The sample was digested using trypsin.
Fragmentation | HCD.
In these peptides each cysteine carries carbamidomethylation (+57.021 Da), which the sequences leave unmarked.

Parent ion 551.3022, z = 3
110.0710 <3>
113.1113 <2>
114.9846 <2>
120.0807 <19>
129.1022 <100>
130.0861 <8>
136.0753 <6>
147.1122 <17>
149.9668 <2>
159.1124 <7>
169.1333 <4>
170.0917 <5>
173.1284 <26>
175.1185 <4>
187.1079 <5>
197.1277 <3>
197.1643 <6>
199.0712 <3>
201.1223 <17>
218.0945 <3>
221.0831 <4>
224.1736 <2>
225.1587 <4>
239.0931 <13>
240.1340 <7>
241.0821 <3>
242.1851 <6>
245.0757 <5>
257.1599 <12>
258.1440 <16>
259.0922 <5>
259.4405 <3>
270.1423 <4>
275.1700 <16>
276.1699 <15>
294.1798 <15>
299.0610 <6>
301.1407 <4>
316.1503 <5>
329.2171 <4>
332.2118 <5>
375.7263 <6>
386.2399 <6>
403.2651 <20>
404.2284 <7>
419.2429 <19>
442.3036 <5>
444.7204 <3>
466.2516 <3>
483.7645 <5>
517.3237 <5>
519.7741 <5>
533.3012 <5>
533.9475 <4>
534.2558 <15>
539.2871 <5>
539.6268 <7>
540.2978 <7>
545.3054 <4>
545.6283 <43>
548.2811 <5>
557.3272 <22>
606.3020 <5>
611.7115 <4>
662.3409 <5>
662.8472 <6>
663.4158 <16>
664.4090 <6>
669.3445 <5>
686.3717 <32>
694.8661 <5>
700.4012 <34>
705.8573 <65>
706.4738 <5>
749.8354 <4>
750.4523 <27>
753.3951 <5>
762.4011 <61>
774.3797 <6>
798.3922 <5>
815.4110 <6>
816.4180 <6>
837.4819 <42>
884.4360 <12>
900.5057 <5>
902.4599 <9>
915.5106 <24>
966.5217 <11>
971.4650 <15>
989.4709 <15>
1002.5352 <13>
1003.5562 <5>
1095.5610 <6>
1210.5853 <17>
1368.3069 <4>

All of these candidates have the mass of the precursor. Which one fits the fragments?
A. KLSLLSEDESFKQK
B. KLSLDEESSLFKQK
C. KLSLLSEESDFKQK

KLSLDEESSLFKQK, listed as B.

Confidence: almost certain
Interpreted peaks: F immonium 120.0807 | y1-H2O 129.1022 | y1-NH3 130.0861 | y1 147.1122 | internal LS-CO 173.1284 | internal LS 201.1223 | b2-H2O 224.1736 | b2-NH3 225.1587 | internal EE-H2O 241.0821 | b2 242.1851 | internal DE 245.0757 | y2-H2O 257.1599 | y2-NH3 258.1440 | internal EE 259.0922 | y2 275.1700 | internal FK 276.1699 | internal SLD 316.1503 | b3 329.2171 | y5^2 332.2118 | y6^2 375.7263 | y3-NH3 386.2399 | y3 403.2651 | internal FKQ 404.2284 | y7^2 419.2429 | b4 442.3036 | y8^2 483.7645 | y4-NH3 533.3012 | b5-NH3 540.2978 | precursor-NH3^3 545.6283 | y9^2 548.2811 | b5 557.3272 | y11^2 662.3409 | y11^2 isotope 662.8472 | y5 663.4158 | b6-NH3 669.3445 | b6 686.3717 | y12^2 705.8573 | y6 750.4523 | b13^2 753.3951 | y13^2 762.4011 | b7-NH3 798.3922 | b7 815.4110 | y7 837.4819 | b8-H2O 884.4360 | y8 966.5217 | b9-H2O 971.4650 | b9 989.4709 | y9 1095.5610 | y10 1210.5853